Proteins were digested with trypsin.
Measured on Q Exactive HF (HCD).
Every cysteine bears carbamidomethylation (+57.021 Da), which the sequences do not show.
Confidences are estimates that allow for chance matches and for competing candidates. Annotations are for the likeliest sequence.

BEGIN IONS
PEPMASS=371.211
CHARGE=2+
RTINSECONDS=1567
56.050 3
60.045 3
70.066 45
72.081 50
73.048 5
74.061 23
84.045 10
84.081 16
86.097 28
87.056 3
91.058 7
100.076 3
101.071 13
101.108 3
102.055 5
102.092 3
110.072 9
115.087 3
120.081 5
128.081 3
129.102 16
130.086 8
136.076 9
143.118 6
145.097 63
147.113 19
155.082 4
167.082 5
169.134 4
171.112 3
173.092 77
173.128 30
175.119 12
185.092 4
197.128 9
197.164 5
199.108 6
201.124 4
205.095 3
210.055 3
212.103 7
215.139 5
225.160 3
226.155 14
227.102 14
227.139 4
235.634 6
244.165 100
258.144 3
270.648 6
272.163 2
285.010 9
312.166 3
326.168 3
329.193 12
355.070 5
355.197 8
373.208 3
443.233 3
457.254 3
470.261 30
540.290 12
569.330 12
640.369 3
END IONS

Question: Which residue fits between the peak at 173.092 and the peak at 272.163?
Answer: The peaks are 99.071 apart, matching valine (V) with residue mass 99.068.

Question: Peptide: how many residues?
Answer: 7 residues.

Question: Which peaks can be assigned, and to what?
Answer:
147.113,y1
244.165,y2
373.208,y3
470.261,y4
235.634,y4++
569.330,y5
640.369,y6
173.092,b2
272.163,b3
129.102,y1-H2O
130.086,y1-NH3
226.155,y2-H2O
227.139,y2-NH3
355.197,y3-H2O
155.082,b2-H2O
74.061,a1
145.097,a2
143.118,internal AV-CO
169.134,internal VP-CO
171.112,internal AV
197.128,internal VP
199.108,internal PE-CO
227.102,internal PE
70.066,P immonium
72.081,V immonium
84.045,E-H2O immonium
84.081,K-NH3 immonium
101.108,K immonium
102.055,E immonium

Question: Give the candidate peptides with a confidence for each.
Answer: {"TAVPEPK": 0.99}

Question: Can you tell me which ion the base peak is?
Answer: The m/z 244.165 peak is y2, meaning the last 2 residues (PK), charge 1+.

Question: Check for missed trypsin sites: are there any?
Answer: There are none.

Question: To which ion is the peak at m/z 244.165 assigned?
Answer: m/z 244.165 is assigned as y2, that is, the last 2 residues (PK), charge 1+.